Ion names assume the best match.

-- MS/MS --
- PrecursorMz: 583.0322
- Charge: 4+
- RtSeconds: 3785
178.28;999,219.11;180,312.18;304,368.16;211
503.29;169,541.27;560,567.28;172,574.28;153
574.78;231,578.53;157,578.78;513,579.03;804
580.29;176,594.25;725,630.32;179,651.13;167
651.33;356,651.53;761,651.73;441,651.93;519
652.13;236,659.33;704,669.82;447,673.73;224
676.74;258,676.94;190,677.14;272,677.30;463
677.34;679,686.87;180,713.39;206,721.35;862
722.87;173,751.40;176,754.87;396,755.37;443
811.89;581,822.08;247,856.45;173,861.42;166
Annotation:
669.82  y10++
754.87  y12++
811.89  y13++
368.16  b3+
594.25  b5+
722.87  y12-CH4SO++
578.53  precursor-H2O++++
578.78  precursor-NH3++++
579.03  precursor-NH3++++ M+1
755.37  y12++ M+1
First choice: HETPEINGISHFLEHM[Oxidation]FFK
Conf.: probable
Not ruled out: none found
Monoisotopic mass: 2328.0997 Da | Mass error: -0.0 ppm | Cleavages seen: 5 of 18 | Organism: Bacillus subtilis | Measured neutral mass: 2328.100 Da

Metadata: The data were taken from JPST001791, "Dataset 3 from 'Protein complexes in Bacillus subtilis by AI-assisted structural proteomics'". The sample is from Bacillus subtilis subsp. subtilis str. 168. Experimental condition: strain: 168; material: cells, soluble proteome; treatment: in-cell crosslinking with DSSO; extract: crosslinked peptides enriched by cation exchange and size exclusion chromatography. Digested with trypsin. Instrument = Orbitrap Fusion Lumos.